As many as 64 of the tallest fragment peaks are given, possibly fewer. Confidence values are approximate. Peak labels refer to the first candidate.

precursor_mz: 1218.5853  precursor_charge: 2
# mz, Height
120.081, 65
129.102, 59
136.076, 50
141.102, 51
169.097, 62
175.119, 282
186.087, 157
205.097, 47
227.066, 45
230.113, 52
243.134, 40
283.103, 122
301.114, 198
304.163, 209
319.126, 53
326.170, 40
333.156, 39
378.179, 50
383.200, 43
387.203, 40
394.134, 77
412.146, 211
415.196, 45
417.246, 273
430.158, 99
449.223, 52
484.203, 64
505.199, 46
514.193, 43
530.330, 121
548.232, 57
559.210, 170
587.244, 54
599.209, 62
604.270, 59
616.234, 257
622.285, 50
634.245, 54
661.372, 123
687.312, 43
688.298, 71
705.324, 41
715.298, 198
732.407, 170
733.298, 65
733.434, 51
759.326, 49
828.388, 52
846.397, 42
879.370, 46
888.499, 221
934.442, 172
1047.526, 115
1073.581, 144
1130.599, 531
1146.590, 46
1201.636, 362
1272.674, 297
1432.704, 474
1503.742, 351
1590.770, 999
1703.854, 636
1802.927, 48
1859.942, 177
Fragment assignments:
mz,ion
175.119,y1 +R
304.163,y2 +E
417.246,y3 +L
530.330,y4 +I
661.372,y5 +M
732.407,y6 +A
888.499,y8 +GV
1073.581,y10 +GQ
1130.599,y11 +G
1201.636,y12 +A
1272.674,y13 +A
1432.704,y14 +C(+57.02)
1503.742,y15 +A
1590.770,y16 +S
1703.854,y17 +I
1802.927,y18 +V
1859.942,y19 +G
430.158,b4
634.245,b6 +FG
846.397,b8 +VI
227.066,b2-H2O
412.146,b4-H2O
559.210,b5-H2O
616.234,b6-H2O
828.388,b8-H2O
186.087,int GQ
205.097,int FG
243.134,int LE
301.114,int DGQ
333.156,int GQF
120.081,immonium F
Putative IDs:
* EDGQFGVISAC(+57.02)AAGGQGVAMILER (prob. 99%)
Modified residues: carbamidomethylation on C11
Formula: C102H166N30O35S2
Calculated mass: 2435.1573 Da
Precursor error: -0.5 ppm
Bond coverage: 18 of 23
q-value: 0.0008
Measured neutral mass: 2435.156 Da

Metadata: Species in the dataset: Spodoptera frugiperda and Trichoplusia ni. Conditions of this sample: strain: Sf21; material: cells; extract: tryptic peptides, high pH reversed-phase prefractionated; method: MaxQuant Andromeda peak list, HCD FTMS. Cleaved with trypsin. The software merged each recognised isotope cluster into one peak at charge 1.